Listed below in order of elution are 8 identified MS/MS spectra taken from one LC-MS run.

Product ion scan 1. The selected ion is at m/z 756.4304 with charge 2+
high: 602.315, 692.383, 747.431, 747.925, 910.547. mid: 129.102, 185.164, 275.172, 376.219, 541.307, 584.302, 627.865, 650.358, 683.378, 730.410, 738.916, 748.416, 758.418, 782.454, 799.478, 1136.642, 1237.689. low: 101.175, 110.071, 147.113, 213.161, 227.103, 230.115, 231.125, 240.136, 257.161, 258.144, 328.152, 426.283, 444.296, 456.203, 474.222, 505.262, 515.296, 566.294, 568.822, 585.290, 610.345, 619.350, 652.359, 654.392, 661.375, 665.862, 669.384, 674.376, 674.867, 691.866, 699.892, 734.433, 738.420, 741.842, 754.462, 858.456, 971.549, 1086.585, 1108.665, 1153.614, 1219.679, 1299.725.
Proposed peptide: LVGRDLQKPETQK (0.99)
Elemental formula: C65H114N20O21 | Intensity explained: 74% | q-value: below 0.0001 | From protein: Thioredoxin domain-containing protein (Amuc_1635, B2UM11) | Order taken from the database: G3-R4
Assigned peaks: 147.113 [y1 +K]; 275.172 [y2 +Q]; 376.219 [y3 +T]; 505.262 [y4 +E]; 602.315 [y5 +P]; 730.410 [y6 +K]; 971.549 [y8 +LQ]; 1086.585 [y9 +D]; 650.358 [y11++ +GR]; 699.892 [y12++ +V]; 213.161 [b2 +LV]; 426.283 [b4 +GR]; 541.307 [b5 +D]; 654.392 [b6 +L]; 782.454 [b7 +Q]; 910.547 [b8 +K]; 1136.642 [b10 +PE]; 568.822 [b10++]; 1237.689 [b11 +T]; 619.350 [b11++]; 683.378 [b12++ +Q]; 129.102 [y1-H2O]; 257.161 [y2-H2O]; 258.144 [y2-NH3]; 584.302 [y5-H2O]; 585.290 [y5-NH3]; 1219.679 [b11-H2O]; 610.345 [b11-H2O++]; 674.376 [b12-H2O++]; 674.867 [b12-NH3++]; 185.164 [a2]; 754.462 [a7]; 747.431 [p-H2O++]; 747.925 [p-NH3++]; 227.103 [int. PE]; 230.115 [int. TQ]; 328.152 [int. PET]

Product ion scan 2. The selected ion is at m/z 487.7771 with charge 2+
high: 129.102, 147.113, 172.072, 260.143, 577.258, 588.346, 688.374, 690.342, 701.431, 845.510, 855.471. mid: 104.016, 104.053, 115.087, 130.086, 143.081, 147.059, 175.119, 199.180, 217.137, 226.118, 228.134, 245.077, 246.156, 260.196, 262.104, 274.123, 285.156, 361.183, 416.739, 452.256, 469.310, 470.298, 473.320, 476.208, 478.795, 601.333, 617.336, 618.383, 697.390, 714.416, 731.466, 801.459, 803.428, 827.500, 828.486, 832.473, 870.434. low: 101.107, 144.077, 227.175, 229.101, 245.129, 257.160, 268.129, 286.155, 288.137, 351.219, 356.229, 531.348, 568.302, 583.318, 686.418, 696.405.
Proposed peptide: AAMLDVARK (0.99)
Elemental formula: C41H75N13O12S | Intensity explained: 28% | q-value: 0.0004 | From protein: Uncharacterized protein (Amuc_0793, B2UQ92) | Order taken from the database: V6-R8
Assigned peaks: 147.113 [y1 +K]; 473.320 [y4 +VAR]; 588.346 [y5 +D]; 701.431 [y6 +L]; 351.219 [y6++]; 832.473 [y7 +M]; 416.739 [y7++]; 452.256 [y8++ +A]; 143.081 [b2 +AA]; 274.123 [b3 +M]; 129.102 [y1-H2O]; 130.086 [y1-NH3]; 115.087 [a2]; 101.107 [imm K]; 104.053 [imm M]
Another precursor seems to contribute: KNLSGTILK, charge 2, m/z 487.31; its peaks: 260.196 [y2]; 356.229 [b3]; 531.348 [y5]; 601.333 [b6]; 618.383 [y6]; 714.416 [b7]; 731.466 [y7]; 827.500 [b8]; 845.510 [y8]

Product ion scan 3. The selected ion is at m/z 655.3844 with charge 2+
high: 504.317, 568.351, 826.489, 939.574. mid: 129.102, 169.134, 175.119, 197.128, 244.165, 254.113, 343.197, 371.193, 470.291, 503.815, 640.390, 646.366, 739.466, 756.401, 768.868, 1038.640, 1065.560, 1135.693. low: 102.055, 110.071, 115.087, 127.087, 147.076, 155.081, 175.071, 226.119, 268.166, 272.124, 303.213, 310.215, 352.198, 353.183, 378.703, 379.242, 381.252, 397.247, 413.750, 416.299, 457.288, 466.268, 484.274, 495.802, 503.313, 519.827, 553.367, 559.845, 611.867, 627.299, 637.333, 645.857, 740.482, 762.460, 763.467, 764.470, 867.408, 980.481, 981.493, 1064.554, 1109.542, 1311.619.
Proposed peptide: SSPVISVSHLKR (0.99)
Elemental formula: C57H100N18O17 | Intensity explained: 64% | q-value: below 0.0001 | From protein: ABC transporter related (Amuc_0335, B2UMW8) | Order taken from the database: S8-H9
Assigned peaks: 175.119 [y1 +R]; 303.213 [y2 +K]; 416.299 [y3 +L]; 640.390 [y5 +SH]; 739.466 [y6 +V]; 826.489 [y7 +S]; 413.750 [y7++]; 939.574 [y8 +I]; 470.291 [y8++]; 1038.640 [y9 +V]; 519.827 [y9++]; 1135.693 [y10 +P]; 568.351 [y10++]; 611.867 [y11++ +S]; 175.071 [b2 +SS]; 272.124 [b3 +P]; 371.193 [b4 +V]; 484.274 [b5 +I]; 254.113 [b3-H2O]; 353.183 [b4-H2O]; 466.268 [b5-H2O]; 147.076 [a2]; 343.197 [a4]; 169.134 [int. PV-CO]; 197.128 [int. PV]; 310.215 [int. PVI]; 397.247 [int. SPVI]; 110.071 [imm H]

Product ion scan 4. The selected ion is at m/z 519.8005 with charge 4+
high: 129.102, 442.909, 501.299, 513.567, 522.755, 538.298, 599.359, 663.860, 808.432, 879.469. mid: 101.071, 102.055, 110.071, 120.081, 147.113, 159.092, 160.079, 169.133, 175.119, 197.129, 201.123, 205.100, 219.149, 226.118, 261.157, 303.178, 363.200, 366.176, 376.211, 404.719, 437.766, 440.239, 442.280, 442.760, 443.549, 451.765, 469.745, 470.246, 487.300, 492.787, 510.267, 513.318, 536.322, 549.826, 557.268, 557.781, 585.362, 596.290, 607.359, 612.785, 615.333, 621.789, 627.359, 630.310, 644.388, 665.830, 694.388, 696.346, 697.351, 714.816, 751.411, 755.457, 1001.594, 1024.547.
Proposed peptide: RATIANKFVPVAGGSAFKNK (0.99)
Elemental formula: C94H154N28O25 | Intensity explained: 44% | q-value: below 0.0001 | From protein: Elongation factor G (fusA, B2UMU2) | Order taken from the database: R1-I4, F17-K18
Assigned peaks: 147.113 [y1 +K]; 261.157 [y2 +N]; 536.322 [y4 +FK]; 607.359 [y5 +A]; 694.388 [y6 +S]; 751.411 [y7 +G]; 376.211 [y7++]; 808.432 [y8 +G]; 404.719 [y8++]; 879.469 [y9 +A]; 440.239 [y9++]; 538.298 [y11++ +PV]; 442.280 [b4]; 513.318 [b5 +A]; 627.359 [b6 +N]; 755.457 [b7 +K]; 451.765 [b8++ +F]; 1001.594 [b9 +V]; 501.299 [b9++]; 549.826 [b10++ +P]; 599.359 [b11++ +V]; 129.102 [y1-H2O]; 442.760 [b8-H2O++]; 492.787 [b9-NH3++]; 120.081 [imm F]

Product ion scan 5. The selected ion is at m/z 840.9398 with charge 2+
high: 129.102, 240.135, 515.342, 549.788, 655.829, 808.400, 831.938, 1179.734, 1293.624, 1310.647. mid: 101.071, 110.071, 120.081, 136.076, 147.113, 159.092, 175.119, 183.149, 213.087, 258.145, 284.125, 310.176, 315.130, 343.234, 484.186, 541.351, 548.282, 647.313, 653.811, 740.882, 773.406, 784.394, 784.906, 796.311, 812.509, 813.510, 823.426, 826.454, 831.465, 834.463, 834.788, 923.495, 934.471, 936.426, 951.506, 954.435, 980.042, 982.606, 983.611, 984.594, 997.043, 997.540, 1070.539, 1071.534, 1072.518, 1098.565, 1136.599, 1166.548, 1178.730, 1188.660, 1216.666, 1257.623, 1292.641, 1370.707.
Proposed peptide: LSGLPDFSSFDARLR (0.99)
Elemental formula: C75H117N21O23 | Intensity explained: 42% | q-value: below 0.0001 | From protein: 3'-phosphate/5'-hydroxy nucleic acid ligase (Amuc_0909, B2UQK6) | Order taken from the database: P5-D6, S8-D11, A12-L14
Assigned peaks: 175.119 [y1 +R]; 515.342 [y4 +ARL]; 951.506 [y8]; 1098.565 [y9 +F]; 549.788 [y9++]; 1310.647 [y11 +PD]; 655.829 [y11++]; 740.882 [y13++ +GL]; 784.394 [y14++ +S]; 258.145 [b3 +LSG]; 934.471 [y8-NH3]; 1292.641 [y11-H2O]; 1293.624 [y11-NH3]; 647.313 [y11-NH3++]; 240.135 [b3-H2O]; 831.938 [p-H2O++]; 213.087 [int. PD]; 120.081 [imm F]

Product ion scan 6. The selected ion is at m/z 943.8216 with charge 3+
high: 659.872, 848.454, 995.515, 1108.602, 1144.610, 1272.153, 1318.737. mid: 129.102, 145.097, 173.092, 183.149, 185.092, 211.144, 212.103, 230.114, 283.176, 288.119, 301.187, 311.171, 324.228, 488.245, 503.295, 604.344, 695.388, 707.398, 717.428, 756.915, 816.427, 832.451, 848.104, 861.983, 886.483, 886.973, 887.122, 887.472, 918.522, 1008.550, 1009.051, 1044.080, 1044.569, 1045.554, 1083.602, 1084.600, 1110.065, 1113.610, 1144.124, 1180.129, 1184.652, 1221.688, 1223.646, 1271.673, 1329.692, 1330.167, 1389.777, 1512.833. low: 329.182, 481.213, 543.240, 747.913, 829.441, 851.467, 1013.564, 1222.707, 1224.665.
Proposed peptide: TADPSAAEAMIAAIKEARDSGNSLGGVVK (0.90)
Elemental formula: C118H201N35O43S | Intensity explained: 18% | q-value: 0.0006 | From protein: Chorismate synthase (aroC, B2UNJ5) | Order taken from the database: T1-A2, P4-A6, M10-I11, A12-K29
Assigned peaks: 886.483 [y18++]; 1008.550 [y20++ +MI]; 1044.080 [y21++ +A]; 1108.602 [y22++ +E]; 1144.124 [y23++ +A]; 1271.673 [y26++ +PSA]; 173.092 [b2 +TA]; 288.119 [b3 +D]; 543.240 [b6 +PSA]; 129.102 [y1-H2O]; 145.097 [a2]; 1009.051 [y20++ isotope]
Another precursor seems to contribute: AGTVTEEKKPVTTVAPLLYDLTSLQR, charge 3, m/z 944.20; its peaks: 230.114 [b3]; 329.182 [b4]; 503.295 [y4]; 604.344 [y5]; 717.428 [y6]; 832.451 [y7]; 995.515 [y8]; 1221.688 [y10]; 1318.737 [y11]; 1389.777 [y12]; 1512.833 [b15]

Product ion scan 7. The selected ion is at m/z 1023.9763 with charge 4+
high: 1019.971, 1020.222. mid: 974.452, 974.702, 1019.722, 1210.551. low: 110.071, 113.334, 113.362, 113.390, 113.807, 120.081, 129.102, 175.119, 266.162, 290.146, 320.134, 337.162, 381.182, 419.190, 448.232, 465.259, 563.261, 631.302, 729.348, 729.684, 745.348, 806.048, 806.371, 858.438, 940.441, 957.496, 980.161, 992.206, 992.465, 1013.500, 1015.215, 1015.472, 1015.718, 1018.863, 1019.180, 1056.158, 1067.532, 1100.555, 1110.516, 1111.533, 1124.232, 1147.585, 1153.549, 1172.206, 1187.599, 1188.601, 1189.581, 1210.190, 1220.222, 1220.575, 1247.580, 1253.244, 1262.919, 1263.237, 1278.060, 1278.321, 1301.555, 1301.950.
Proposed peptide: QAHKDGQYYVTTAVDDDSRIMSILTNYMDRADEDR (0.90)
Elemental formula: C171H266N50O63S2 | Intensity explained: 64% | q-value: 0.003 | From protein: Prepilin-type N-terminal cleavage/methylation domain-containing protein (Amuc_0745, B2UQ46) | Order taken from the database: Q1-H3, D5-D15, S18-S22, I23-D29, R30-D32
Assigned peaks: 175.119 [y1 +R]; 290.146 [y2 +D]; 419.190 [y3 +E]; 381.182 [y6++ +RAD]; 806.371 [y13++]; 729.348 [y18+++]; 806.048 [y20+++ +DD]; 337.162 [b3 +QAH]; 465.259 [b4 +K]; 1111.533 [b29+++]; 320.134 [b3-NH3]; 448.232 [b4-NH3]; 563.261 [b5-NH3]; 1019.722 [p-NH3++++]; 110.071 [imm H]; 729.684 [y18+++ isotope]; 1019.971 [p-NH3++++ isotope]; 1020.222 [p-NH3++++ 2nd isotope]

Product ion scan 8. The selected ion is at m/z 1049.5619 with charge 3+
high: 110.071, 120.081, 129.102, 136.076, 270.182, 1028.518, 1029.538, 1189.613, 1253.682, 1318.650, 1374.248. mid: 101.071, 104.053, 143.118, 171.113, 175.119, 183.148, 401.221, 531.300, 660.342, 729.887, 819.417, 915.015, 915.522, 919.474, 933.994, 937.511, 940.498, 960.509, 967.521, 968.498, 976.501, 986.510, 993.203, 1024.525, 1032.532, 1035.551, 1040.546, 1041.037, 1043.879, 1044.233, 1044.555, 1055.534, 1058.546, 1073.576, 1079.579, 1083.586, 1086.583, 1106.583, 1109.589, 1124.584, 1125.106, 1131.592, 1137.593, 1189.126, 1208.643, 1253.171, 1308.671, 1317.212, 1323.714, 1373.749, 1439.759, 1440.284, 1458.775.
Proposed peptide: AVVMLQKEFIDRILATPDDDAFGLLSLR (0.90)
Elemental formula: C142H232N36O42S | Intensity explained: 36% | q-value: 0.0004 | From protein: Ribosomal RNA small subunit methyltransferase A (rsmA, B2UR67) | Order taken from the database: A1-V2, F9-T16, P17-D18, D19-L27
Assigned peaks: 175.119 [y1 +R]; 1106.583 [y10]; 1318.650 [y12 +PD]; 1124.584 [y20++]; 1189.126 [y21++ +E]; 1253.171 [y22++ +K]; 1317.212 [y23++ +Q]; 1373.749 [y24++ +L]; 171.113 [b2 +AV]; 270.182 [b3 +V]; 401.221 [b4 +M]; 915.015 [b16++]; 1308.671 [y23-NH3++]; 1029.538 [b9-NH3]; 143.118 [a2]; 1043.879 [p-NH3+++]; 101.071 [imm Q]; 104.053 [imm M]; 120.081 [imm F]; 915.522 [b16++ isotope]; 1253.682 [y22++ isotope]; 1374.248 [y24++ isotope]

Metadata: Material from Akkermansia muciniphila ATCC BAA-835 was analysed. Sample details: strain: MucT (ATCC BAA-835); material: cells; medium: basal medium; treatment: vehicle control; time: 12 h. Protease used: trypsin. Instrument used: Orbitrap Exploris 480. Fragmentation used: HCD.